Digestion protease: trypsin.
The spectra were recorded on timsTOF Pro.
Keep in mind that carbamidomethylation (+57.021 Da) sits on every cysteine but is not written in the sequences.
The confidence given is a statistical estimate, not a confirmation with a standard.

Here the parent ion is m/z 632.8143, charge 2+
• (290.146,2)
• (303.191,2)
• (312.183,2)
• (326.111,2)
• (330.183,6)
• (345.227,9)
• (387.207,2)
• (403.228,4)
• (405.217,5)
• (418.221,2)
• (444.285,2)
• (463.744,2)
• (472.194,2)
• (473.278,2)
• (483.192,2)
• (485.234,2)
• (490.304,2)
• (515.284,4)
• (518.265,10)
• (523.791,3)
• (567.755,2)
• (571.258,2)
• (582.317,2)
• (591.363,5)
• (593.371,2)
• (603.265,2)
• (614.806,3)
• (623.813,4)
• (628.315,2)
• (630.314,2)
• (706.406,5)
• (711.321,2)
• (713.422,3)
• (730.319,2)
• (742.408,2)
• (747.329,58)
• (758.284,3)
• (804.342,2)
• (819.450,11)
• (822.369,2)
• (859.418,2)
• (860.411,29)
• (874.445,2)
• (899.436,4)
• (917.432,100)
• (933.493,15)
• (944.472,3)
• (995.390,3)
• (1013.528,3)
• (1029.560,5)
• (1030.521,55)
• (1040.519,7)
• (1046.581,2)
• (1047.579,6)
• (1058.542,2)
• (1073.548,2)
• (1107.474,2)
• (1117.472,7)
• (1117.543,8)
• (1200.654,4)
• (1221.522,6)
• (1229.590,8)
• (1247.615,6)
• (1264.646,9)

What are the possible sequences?
1. FSIGLDNDIDR [99%]

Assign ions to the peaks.
- y2 +DR, 290.146
- y3 +I, 403.228
- y4 +D, 518.265
- y6 +DN, 747.329
- y7 +L, 860.411
- y8 +G, 917.432
- y9 +I, 1030.521
- y10 +S, 1117.543
- b4, 405.217
- y8-H2O, 899.436
- b3-H2O, 330.183
- b4-H2O, 387.207
- prec-H2O^2, 623.813

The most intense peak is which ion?
The signal at m/z 917.432 corresponds to y8, namely the last 8 residues (GLDNDIDR), charge 1+.

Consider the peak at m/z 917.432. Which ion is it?
m/z 917.432 is y8: the last 8 residues (GLDNDIDR), charge 1+.

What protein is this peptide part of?
Methionine-gamma-lyase (SAMN05444388_106131, A0A1M5Q035), residues 375 to 385.

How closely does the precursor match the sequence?
theoretical_mz=632.8120; error=+3.6 ppm.